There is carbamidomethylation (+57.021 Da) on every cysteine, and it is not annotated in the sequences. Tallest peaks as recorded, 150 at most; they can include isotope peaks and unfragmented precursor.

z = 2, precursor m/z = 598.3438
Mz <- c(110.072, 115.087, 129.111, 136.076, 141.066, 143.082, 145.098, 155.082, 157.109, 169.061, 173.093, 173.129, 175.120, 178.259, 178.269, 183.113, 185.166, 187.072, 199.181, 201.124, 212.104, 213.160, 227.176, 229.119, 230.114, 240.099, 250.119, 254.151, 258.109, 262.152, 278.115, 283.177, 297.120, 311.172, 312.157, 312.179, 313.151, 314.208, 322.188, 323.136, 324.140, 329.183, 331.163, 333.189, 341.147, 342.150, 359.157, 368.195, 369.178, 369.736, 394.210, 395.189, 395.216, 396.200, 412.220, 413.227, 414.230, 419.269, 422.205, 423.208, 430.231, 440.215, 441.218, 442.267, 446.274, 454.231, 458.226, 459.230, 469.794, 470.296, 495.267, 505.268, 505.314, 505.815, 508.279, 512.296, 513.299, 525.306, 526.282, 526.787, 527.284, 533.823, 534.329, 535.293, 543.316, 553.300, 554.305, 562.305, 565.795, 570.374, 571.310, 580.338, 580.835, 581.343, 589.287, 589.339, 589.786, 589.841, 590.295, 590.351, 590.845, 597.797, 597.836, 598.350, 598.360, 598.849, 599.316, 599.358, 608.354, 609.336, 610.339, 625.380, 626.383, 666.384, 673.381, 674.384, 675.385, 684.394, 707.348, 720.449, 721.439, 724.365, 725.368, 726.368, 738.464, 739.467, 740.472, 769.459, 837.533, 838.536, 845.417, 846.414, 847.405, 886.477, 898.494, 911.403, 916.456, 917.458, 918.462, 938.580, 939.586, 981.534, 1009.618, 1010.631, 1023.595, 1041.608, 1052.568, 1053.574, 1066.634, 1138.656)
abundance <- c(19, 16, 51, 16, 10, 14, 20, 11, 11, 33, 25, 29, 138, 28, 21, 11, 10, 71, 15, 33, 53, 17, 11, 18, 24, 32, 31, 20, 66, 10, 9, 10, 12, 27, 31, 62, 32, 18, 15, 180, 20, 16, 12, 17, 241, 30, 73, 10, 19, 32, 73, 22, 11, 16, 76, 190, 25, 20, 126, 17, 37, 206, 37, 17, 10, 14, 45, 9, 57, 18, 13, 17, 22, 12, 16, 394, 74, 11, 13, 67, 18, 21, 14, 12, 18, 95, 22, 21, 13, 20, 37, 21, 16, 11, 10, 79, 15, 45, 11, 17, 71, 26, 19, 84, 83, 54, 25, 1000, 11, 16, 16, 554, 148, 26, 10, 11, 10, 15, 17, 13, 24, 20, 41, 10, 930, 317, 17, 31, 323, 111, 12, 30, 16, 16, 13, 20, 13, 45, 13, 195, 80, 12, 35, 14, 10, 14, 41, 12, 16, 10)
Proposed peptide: EGATVLIVTHR
Est. probability: 99%
Mods: none | Precursor error: +0.8 ppm | Explained intensity: 63% | Protein: Ribose ABC transporter, ATP-binding protein (RHE_PD00088, Q8KL16) | Protein positions: 189-199 | Species: Rhizobium etli | Precursor neutral mass: 1194.673 Da | Order not shown by the fragments: none
Fragment matches: y1 175.120 | y2 312.179 | y3 413.227 | y4 512.296 | y5 625.380 | y6 738.464 | y6^2+ 369.736 | y7 837.533 | y7^2+ 419.269 | y8 938.580 | y8^2+ 469.794 | y9 1009.618 | y9^2+ 505.314 | y10 1066.634 | y10^2+ 533.823 | b2 187.072 | b3 258.109 | b4 359.157 | b5 458.226 | b6 571.310 | b7 684.394 | y1-H2O 157.109 | y3-H2O 395.216 | y3-NH3 396.200 | y4-NH3 495.267 | y5-NH3 608.354 | y6-H2O 720.449 | y6-NH3 721.439 | y10-NH3^2+ 525.306 | b2-H2O 169.061 | b3-H2O 240.099 | b4-H2O 341.147 | b5-H2O 440.215 | b6-H2O 553.300 | b7-H2O 666.384 | a3 230.114 | a4 331.163 | a5 430.231 | a6 543.316 | p-H2O^2+ 589.339 | internal AT-CO 145.098 | internal AT-H2O 155.082 | internal AT 173.093 | internal TV-CO 173.129 | internal TV-H2O 183.113 | internal VL-CO 185.166 | internal LI-CO 199.181 | internal TV 201.124 | internal VL 213.160 | internal LI 227.176 | internal TVL 314.208 | internal GATV 329.183 | imm(H) 110.072 | b4-H2O M+1 342.150 | y3 M+1 414.230 | b5-H2O M+1 441.218 | b5 M+1 459.230 | y8^2+ M+1 470.296 | y9^2+ M+1 505.815 | y4 M+1 513.299 | y10^2+ M+1 534.329 | b6-H2O M+1 554.305 | p-H2O^2+ M+1 589.841 | y5 M+1 626.383 | y6 M+1 739.467 | y6 M+2 740.472 | y7 M+1 838.536 | y8 M+1 939.586

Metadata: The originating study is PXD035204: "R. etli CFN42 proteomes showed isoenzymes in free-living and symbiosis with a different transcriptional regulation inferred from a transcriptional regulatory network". In terms of species, the sample is from Rhizobium etli CFN 42. Conditions of this sample: strain: CFN42; material: free-living cells; setting: free-living culture; time: 6 h growth; medium: minimal medium with ammonium chloride and succinate. Cleavage enzyme: trypsin. Acquisition details: instrument LTQ, fragmentation HCD.